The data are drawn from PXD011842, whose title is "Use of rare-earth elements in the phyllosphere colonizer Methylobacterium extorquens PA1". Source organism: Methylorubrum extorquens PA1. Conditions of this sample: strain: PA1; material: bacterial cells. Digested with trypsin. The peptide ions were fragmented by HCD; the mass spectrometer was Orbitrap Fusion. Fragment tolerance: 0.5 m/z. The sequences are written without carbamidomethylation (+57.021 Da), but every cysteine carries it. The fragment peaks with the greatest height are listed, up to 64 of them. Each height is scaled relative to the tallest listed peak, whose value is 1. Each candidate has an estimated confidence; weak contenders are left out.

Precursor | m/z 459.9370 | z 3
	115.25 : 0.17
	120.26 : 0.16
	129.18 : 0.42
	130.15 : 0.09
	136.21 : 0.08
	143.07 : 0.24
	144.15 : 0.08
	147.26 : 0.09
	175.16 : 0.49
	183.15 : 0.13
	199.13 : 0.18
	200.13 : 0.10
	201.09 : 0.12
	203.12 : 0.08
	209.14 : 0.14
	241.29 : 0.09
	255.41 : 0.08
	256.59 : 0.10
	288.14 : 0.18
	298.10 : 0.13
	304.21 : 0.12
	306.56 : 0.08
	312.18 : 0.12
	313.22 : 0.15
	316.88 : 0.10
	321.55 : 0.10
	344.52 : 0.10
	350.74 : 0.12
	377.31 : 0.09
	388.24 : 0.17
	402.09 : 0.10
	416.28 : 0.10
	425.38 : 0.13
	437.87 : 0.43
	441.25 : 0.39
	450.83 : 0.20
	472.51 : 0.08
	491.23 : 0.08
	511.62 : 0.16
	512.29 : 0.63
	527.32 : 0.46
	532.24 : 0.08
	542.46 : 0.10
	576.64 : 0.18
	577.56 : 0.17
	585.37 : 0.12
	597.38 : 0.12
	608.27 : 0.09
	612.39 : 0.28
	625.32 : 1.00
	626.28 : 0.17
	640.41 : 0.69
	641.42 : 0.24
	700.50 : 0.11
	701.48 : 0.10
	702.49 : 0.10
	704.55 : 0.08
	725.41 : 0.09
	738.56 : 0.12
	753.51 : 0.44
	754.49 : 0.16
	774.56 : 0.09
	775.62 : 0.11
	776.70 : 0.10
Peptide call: ERLQLILAHER
P(correct): 98%
Calculated monoisotopic mass: 1376.7888 Da
Precursor mass error: +0.2 ppm
Intensity explained: 41%
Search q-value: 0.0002
Protein: Cell division topological specificity factor (minE, A9W265)
Protein positions: 18-28
Species: Methylorubrum extorquens
Neutral mass: 1376.789 Da
Identified fragments: 175.16 [y(1)] | 304.21 [y(2)] | 313.22 [y(5)^2] | 377.31 [b(6)^2] | 441.25 [y(3)] | 512.29 [y(4)] | 527.32 [b(4)] | 625.32 [y(5) or y(10)^2] | 640.41 [b(5)] | 641.42 [b(5) isotope] | 753.51 [b(6)] | 754.49 [b(6) isotope]